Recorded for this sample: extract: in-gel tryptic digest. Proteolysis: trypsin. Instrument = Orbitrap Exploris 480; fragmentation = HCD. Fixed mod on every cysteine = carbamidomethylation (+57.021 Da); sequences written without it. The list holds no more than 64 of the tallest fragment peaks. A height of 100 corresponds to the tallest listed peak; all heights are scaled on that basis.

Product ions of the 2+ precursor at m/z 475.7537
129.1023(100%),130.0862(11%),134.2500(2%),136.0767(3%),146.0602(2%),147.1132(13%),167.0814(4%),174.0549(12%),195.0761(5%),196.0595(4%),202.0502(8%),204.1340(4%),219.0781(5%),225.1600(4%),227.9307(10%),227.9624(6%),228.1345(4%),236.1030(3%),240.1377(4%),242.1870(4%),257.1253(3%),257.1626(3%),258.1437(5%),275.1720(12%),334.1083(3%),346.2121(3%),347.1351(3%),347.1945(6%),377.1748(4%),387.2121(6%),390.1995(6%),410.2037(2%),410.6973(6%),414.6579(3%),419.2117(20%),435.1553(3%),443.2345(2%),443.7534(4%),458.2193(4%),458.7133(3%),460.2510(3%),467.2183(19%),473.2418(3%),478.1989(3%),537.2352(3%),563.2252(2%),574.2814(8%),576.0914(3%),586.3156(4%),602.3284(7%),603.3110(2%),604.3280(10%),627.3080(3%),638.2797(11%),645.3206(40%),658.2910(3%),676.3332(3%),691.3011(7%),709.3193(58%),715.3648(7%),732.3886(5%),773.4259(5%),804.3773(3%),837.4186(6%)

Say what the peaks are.
y_1-H2O	129.1023
y_7	709.3193
y_7-CH4SO	645.3206
y_8++	419.2117
y_1	147.1132
y_3	275.1720
y_1-NH3	130.0862
y_6	638.2797
y_6-CH4SO	574.2814
y_8-NH3++	410.6973
y_8-CH4SO++	387.2121
y_8	837.4186
y_4	390.1995
y_3-NH3	258.1437
y_2	204.1340
b_2	242.1870
precursor-CH4SO++	443.7534
b_2-NH3	225.1600
y_5	537.2352
int ATM(+15.99)D	435.1553
b_6	676.3332
y_3-H2O	257.1626
int M(+15.99)DA	334.1083
y_8-H2O++	410.2037

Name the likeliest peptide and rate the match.
LKATM(+15.99)DAGK, very strong, 99%

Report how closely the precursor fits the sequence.
With a calculated m/z of 475.7524, the error comes to +2.7 ppm.